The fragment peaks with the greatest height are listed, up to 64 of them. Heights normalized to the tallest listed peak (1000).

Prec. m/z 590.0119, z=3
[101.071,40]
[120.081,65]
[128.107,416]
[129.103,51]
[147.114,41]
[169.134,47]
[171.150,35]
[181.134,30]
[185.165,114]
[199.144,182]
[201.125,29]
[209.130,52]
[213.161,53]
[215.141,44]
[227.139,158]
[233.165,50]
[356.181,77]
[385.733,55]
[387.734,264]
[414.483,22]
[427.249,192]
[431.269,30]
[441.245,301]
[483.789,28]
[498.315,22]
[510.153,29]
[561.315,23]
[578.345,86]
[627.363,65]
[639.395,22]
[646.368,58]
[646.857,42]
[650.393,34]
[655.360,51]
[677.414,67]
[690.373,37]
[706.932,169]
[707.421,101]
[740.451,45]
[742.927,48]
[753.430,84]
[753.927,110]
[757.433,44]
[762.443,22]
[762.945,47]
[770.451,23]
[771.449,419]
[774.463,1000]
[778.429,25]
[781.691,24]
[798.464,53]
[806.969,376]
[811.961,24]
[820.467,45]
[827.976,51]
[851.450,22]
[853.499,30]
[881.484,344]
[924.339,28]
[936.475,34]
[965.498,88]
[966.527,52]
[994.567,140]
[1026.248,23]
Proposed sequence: [Acetyl]-LAEIRQQIPVFRQK (0.99)
PTMs: acetylation on the N-terminus
Precursor mass error: -0.9 ppm
Cleavages seen: 11 of 13
Protein match: Omega-amidase NIT2 (NIT2, Q9NQR4)
Protein positions: 251-264
Stretches of unproven order: R5-Q6, R12-Q13
Matched peaks: 101.071 [immonium Q] | 120.081 [immonium F] | 128.107 [a1] | 129.103 [y1-H2O] | 147.114 [y1] | 199.144 [a2] | 209.130 [b2-H2O] | 227.139 [b2] | 356.181 [b3] | 387.734 [y6++] | 431.269 [y3] | 441.245 [b7++] | 561.315 [y4-NH3] | 578.345 [y4] | 650.393 [y10++] | 677.414 [y5] | 706.932 [y11++] | 753.430 [b6] | 757.433 [y6-NH3] | 762.443 [y12-H2O++] | 762.945 [y12-NH3++] | 771.449 [y12++] | 774.463 [y6] | 798.464 [y13-NH3++] | 806.969 [y13++] | 881.484 [b7] | 994.567 [b8]

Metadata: In terms of species, the sample is from Homo sapiens. The digest was prepared with trypsin. Note that fragmentation was by HCD.